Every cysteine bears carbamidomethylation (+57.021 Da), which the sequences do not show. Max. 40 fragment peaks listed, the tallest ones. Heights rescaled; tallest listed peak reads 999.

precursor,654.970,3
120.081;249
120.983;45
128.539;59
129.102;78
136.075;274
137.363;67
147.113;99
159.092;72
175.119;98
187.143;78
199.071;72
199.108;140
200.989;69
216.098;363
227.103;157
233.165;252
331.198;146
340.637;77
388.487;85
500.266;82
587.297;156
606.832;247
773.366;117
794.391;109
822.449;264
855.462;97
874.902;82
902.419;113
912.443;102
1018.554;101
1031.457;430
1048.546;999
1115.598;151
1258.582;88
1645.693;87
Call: SQLNDFNIEEWSSHTR (99%)
Calculated mass: 1961.8868 Da | Matched intensity: 32% | Backbone bonds with an ion: 8 of 15 | Precursor neutral mass: 1961.888 Da
Peak labels:
1031.457	y8
216.098	b2
120.081	F immonium
587.297	y5
773.366	y6
902.419	y7
175.119	y1
1258.582	y10
500.266	y4
159.092	W immonium
199.071	b2-NH3

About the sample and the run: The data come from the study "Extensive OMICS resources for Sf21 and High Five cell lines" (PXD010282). The study covers Spodoptera frugiperda and Trichoplusia ni. Protein digestion was performed with trypsin. Multiply charged fragments may be listed at their singly charged m/z, since the data were charge-deconvoluted.